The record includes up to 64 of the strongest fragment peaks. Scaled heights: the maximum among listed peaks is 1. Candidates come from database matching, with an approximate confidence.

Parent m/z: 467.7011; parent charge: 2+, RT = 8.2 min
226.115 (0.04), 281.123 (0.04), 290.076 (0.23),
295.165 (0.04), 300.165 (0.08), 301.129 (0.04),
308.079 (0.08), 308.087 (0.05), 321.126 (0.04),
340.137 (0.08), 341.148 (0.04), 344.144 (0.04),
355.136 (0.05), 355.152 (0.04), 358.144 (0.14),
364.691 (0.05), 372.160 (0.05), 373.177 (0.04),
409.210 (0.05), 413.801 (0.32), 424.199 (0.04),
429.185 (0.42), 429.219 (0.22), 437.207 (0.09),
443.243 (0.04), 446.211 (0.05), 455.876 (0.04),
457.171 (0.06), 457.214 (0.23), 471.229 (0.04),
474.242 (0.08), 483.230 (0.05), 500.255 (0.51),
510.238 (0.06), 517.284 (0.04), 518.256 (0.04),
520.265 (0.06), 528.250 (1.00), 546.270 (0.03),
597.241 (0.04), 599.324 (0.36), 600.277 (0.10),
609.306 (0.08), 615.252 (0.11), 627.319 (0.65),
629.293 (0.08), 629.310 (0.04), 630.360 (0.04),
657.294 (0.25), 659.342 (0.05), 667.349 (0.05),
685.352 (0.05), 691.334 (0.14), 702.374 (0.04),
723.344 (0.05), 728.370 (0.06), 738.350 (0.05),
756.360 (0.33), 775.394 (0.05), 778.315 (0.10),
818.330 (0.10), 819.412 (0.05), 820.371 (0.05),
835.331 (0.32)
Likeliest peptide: VGYHAVEC(+57.02)
Match confidence: very high
Runners-up: none
Formula: C40H59N11O13S
Calculated mass: 933.4015 Da
Matched intensity: 64%
Neutral mass: 933.388 Da
Cleavage: one end was not made by the enzyme
Order not shown by the fragments: none
Fragment ions:
y2	308.087
y5	615.252
y6	778.315
y7	835.331
b4	457.214
b5	528.250
b6	627.319
b7	756.360
y2-H2O	290.076
y5-H2O	597.241
b5-H2O	510.238
b6-H2O	609.306
b7-H2O	738.350
a4	429.219
a5	500.255
a6	599.324
a7	728.370
int YH	301.129
int YHA	372.160
int GYHA	429.185
int HAVE	437.207
int YHAV	471.229

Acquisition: The digestion used trypsin.